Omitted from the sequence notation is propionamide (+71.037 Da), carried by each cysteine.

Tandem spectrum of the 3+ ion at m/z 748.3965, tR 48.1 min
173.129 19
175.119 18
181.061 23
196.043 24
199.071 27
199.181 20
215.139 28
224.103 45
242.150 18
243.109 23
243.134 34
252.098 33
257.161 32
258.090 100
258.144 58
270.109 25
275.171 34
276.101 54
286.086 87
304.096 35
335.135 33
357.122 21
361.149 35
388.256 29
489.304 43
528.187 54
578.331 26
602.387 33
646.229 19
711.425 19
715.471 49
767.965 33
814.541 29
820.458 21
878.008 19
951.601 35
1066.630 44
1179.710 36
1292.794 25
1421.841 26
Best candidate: ECANGYLELLDHVLLTLQK, 99%
Error: +0.4 ppm | Matched intensity: 68% | Bonds covered: 14 of 18 | Protein match: Talin-1 (TLN1, Q9Y490) | Residues: 2242-2260 | Neutral mass: 2242.168 Da
Peak assignments: internal LT (215.14), internal LQ (242.15), internal ANG (243.11), internal LE (243.13), y2-H2O (257.16), y2-NH3 (258.14), y2 (275.17), a2 (276.10), b2-H2O (286.09), b2 (304.10), internal NGY (335.14), b3-H2O (357.12), y3 (388.26), y4 (489.30), b5-H2O (528.19), y5 (602.39), y12++ (711.43), y6 (715.47), y13++ (767.97), y7 (814.54), y15++ (878.01), y8 (951.60), y9 (1066.63), y10 (1179.71), y11 (1292.79), y12 (1421.84)

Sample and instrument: This one is from Homo sapiens. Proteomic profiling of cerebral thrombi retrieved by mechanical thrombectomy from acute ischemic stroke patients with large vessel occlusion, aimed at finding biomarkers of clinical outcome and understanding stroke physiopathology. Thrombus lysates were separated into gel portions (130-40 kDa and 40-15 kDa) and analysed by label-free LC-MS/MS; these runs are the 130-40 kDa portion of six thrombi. Experimental condition: material: cerebral thrombus; clinical group: acute ischemic stroke with large vessel occlusion; treatment: mechanical thrombectomy; extract: gel portion 130-40 kDa, in-gel tryptic digest. Protein cleavage by trypsin. Instrument and fragmentation method: Q Exactive, HCD.